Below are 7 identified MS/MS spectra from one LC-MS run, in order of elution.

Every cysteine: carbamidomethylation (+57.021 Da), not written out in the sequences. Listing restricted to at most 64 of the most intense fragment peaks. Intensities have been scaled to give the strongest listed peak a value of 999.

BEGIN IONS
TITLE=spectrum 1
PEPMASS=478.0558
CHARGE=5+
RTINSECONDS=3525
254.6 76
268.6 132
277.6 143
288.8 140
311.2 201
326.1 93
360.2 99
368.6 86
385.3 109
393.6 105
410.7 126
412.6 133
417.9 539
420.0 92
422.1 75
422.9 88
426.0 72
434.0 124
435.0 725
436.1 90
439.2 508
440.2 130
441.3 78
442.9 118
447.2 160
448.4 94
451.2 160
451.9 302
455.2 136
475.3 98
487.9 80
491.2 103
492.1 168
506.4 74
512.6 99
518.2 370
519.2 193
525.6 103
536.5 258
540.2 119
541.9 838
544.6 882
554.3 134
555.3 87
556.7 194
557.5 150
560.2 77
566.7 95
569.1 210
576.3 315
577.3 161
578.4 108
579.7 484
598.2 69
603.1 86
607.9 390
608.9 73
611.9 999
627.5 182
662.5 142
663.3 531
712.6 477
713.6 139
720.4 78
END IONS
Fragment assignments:
y3: 439.2
y4: 576.3
y10 2+: 663.3
y11 2+: 712.6
y12 3+: 518.2
y13 3+: 541.9
y14 3+: 579.7
y15 3+: 611.9
b6: 554.3
y3 M+1: 440.2
y4 M+1: 577.3
Sequence: DPGRGAPLAKVAFRNPYHYRT - 99%
Protein: Large ribosomal subunit protein uL2C (rpl803, P0CT72)

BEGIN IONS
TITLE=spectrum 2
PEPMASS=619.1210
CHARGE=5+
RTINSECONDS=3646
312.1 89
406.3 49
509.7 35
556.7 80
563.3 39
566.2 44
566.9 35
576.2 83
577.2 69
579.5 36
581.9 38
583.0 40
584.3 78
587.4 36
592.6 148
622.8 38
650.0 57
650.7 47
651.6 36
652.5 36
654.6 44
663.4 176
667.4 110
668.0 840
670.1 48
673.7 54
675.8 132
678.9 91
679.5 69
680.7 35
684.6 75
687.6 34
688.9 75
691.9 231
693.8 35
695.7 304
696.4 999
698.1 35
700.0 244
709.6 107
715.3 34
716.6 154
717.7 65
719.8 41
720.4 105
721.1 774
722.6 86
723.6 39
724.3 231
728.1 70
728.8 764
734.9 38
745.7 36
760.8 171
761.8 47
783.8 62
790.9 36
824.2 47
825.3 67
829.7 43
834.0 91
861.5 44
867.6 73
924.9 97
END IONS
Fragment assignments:
y15 2+: 924.9
b3: 312.1
b18 3+: 720.4
Sequence: DPVIYRCNLLPHHRTGTKYRAYPTY - 90%
Protein: Probable glutamate--tRNA ligase, cytoplasmic (gus1, O13775)

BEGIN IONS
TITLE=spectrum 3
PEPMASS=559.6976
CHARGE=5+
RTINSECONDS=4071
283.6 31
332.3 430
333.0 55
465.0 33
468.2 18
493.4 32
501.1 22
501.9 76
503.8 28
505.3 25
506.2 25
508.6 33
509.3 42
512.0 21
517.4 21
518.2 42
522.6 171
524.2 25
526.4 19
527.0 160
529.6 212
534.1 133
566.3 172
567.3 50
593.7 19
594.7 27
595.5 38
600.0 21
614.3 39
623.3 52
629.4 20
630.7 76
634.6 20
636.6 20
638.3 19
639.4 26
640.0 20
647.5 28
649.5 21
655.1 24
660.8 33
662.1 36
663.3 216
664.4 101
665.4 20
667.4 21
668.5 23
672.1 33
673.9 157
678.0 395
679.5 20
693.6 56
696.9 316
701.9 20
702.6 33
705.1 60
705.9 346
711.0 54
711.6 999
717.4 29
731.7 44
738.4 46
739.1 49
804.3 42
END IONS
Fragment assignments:
y5: 566.3
y6: 663.3
y6 2+: 332.3
y13 2+: 705.9
b5: 614.3
b18 3+: 678.0
b19 3+: 711.6
y5 M+1: 567.3
y6 M+1: 664.4
Sequence: DEKIQKDKAEAESKGLPYTPPLSLH - 90%
Protein: Probable arginine--tRNA ligase, cytoplasmic (mrs1, O74781)

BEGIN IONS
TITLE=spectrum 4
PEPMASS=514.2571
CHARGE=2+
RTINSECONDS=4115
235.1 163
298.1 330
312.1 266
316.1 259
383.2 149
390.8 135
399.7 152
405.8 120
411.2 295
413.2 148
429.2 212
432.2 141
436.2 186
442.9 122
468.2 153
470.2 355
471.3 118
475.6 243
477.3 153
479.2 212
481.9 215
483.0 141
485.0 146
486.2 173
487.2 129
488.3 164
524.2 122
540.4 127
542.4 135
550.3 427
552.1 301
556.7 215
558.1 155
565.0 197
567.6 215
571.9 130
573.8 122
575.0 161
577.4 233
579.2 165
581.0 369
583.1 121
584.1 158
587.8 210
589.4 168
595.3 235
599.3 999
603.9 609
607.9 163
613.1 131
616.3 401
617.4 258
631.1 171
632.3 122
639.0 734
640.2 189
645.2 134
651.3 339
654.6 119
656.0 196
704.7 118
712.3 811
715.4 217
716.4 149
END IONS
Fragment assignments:
y3: 312.1
y4: 383.2
y5: 470.2
y6: 599.3
y7: 712.3
b3: 316.1
b4: 429.2
b3-H2O: 298.1
b4-H2O: 411.2
y5 M+1: 471.3
Sequence: DSIIESAHVG - 95%
Protein: Intermembrane lipid transfer protein vps1302 (vps1302, O42926)

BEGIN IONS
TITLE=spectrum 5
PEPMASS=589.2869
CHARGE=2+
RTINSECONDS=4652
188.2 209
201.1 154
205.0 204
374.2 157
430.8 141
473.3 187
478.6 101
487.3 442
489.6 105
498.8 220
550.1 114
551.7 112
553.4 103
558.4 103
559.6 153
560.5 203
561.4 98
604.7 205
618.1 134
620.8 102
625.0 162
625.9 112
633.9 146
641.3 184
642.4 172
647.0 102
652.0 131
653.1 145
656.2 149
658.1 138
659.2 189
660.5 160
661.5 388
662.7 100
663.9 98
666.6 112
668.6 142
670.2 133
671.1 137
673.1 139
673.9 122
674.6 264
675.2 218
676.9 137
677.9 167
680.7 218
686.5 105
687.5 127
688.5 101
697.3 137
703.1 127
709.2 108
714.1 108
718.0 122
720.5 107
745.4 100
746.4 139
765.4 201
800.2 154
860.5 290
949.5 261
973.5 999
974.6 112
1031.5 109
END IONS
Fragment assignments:
y1: 205.0
y4: 560.5
y7: 949.5
b5: 618.1
b6: 746.4
b7: 860.5
b8: 973.5
b8 2+: 487.3
a2: 201.1
y4 M+1: 561.4
b8 M+1: 974.6
Sequence: DITKCQNIW - 99%
Protein: Sterol 24-C-methyltransferase erg6 (erg6, O14321)

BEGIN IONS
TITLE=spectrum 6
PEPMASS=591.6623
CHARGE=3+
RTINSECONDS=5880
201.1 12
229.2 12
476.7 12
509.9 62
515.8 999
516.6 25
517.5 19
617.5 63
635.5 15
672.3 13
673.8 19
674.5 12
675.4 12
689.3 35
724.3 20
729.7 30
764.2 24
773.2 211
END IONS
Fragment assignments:
y11 2+: 617.5
y14 2+: 773.2
y14 3+: 515.8
Sequence: DIPTLAINNPKLPMHV - 90%
Protein: Probable cysteine--tRNA ligase (SPAC29E6.06c, Q09860)

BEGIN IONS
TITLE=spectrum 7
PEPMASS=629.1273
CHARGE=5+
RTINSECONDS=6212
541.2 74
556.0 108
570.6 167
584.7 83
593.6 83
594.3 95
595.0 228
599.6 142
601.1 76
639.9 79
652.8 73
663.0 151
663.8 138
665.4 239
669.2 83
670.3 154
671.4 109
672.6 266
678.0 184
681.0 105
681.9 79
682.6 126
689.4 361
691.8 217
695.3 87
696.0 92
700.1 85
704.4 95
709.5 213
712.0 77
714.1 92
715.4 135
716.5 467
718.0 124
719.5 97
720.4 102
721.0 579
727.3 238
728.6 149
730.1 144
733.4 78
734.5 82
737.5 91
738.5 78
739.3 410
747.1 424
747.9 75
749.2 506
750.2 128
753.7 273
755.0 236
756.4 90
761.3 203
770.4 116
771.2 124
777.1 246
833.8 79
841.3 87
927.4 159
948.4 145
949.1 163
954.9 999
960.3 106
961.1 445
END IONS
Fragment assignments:
y6: 749.2
y13 2+: 739.3
b13 2+: 777.1
b18 3+: 689.4
y6 M+1: 750.2
Sequence: DVEPFRKHCLVNGLDDIGLTLQKETMI - 90%
Protein: 3-isopropylmalate dehydratase (leu2, O14289)

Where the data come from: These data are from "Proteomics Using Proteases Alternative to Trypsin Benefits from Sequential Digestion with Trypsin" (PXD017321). The sample comes from Schizosaccharomyces pombe OY26. Sample conditions: strain: oy26; material: whole cell lysate; extract: in-gel digest with AspN. The protease here was Asp-N. Tandem mass spectra were obtained on LTQ Orbitrap Elite by means of CID fragmentation. Fragment tolerance: 0.5 m/z.